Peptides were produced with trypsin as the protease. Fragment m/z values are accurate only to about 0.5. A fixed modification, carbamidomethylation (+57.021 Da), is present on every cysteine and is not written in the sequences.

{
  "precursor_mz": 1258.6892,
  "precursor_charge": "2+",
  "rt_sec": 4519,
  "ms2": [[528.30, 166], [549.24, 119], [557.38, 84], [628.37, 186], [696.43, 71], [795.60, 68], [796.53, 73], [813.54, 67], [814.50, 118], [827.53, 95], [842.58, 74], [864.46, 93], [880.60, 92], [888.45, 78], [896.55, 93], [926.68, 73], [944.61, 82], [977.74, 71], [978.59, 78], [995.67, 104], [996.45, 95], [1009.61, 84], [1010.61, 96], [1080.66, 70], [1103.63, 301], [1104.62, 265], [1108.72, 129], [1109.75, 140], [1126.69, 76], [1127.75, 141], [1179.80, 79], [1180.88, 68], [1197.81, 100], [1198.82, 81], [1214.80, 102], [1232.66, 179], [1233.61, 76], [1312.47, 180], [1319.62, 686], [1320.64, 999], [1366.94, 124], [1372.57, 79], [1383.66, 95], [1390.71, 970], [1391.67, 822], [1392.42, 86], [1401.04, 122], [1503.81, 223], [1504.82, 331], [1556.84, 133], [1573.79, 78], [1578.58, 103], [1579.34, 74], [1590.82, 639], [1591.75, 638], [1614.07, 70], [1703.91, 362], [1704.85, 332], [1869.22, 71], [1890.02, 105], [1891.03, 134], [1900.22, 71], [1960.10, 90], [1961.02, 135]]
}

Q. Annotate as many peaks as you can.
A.
557.38 y5
628.37 y6
842.58 y8
1103.63 y10
1232.66 y11
1319.62 y12
1390.71 y13
1503.81 y14
1590.82 y15
1703.91 y16
1890.02 y18
813.54 b8
926.68 b9
1126.69 b11
1197.81 b12
1960.10 b19
1372.57 y13-H2O
696.43 b7-H2O
795.60 b8-H2O
995.67 b10-H2O
1108.72 b11-H2O
1179.80 b12-H2O
1104.62 y10 M+1
1180.88 b12-H2O M+1
1198.82 b12 M+1
1233.61 y11 M+1
1391.67 y13 M+1
1591.75 y15 M+1
1704.85 y16 M+1
1891.03 y18 M+1
1961.02 b19 M+1

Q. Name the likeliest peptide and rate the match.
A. VPLGIFSVLSLASECTTLAAELPK (almost certain, 99%)

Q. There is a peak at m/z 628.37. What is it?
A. m/z 628.37 is identified as y6, representing the last 6 residues (AAELPK), charge 1+.